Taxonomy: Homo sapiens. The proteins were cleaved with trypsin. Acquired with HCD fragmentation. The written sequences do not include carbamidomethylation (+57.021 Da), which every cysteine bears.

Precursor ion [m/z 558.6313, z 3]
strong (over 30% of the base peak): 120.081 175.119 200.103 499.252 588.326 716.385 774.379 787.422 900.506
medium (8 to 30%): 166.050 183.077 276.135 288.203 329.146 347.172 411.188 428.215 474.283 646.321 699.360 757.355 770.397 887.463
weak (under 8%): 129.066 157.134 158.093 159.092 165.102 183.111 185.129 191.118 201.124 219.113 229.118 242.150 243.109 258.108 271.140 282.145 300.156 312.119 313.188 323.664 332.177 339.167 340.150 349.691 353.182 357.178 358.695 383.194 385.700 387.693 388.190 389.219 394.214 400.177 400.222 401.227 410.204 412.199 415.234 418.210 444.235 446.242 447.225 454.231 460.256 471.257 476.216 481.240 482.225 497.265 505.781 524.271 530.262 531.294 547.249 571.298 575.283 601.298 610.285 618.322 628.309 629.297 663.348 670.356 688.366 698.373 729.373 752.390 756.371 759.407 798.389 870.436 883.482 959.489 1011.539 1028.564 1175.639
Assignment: AQEVAFQLAQNWIR
Probability correct: 0.98
Alternatives: -
Mods: none; Monoisotopic mass: 1672.8685 Da; Precursor mass error: +2.1 ppm; Share of listed intensity explained: 87%; Observed mass: 1672.872 Da
Annotated peaks:
120.081  immonium F
157.134  int LA-CO
158.093  y1-NH3+
159.092  immonium W
175.119  y1+
183.077  b2-NH3+
185.129  int LA
191.118  int AF-CO
200.103  b2+
201.124  int EV-CO
219.113  int AF
229.118  int EV
242.150  int QL
243.109  int QN
258.108  int QE
276.135  int FQ
282.145  int EVA-H2O
288.203  y2+
300.156  int EVA
312.119  b3-NH3+
313.188  int QLA
329.146  b3+
339.167  int QEV-H2O
347.172  int AFQ
357.178  int QEV
358.695  y5++
385.700  y6-NH3++
389.219  int FQL
394.214  y6++
400.222  a4+
410.204  b4-H2O+
411.188  b4-NH3+
428.215  b4+
446.242  int VAFQ
447.225  int EVAF
460.256  int AFQL
471.257  a5+
474.283  y3+
481.240  b5-H2O+
482.225  b5-NH3+
499.252  b5+
571.298  y4-NH3+
588.326  y4+
618.322  a6+
628.309  b6-H2O+
629.297  b6-NH3+
646.321  b6+
699.360  y5-NH3+
716.385  y5+
756.371  b7-H2O+
757.355  b7-NH3+
770.397  y6-NH3+
774.379  b7+
787.422  y6+
870.436  b8-NH3+
883.482  y7-NH3+
887.463  b8+
900.506  y7+
1011.539  y8-NH3+
1028.564  y8+
1175.639  y9+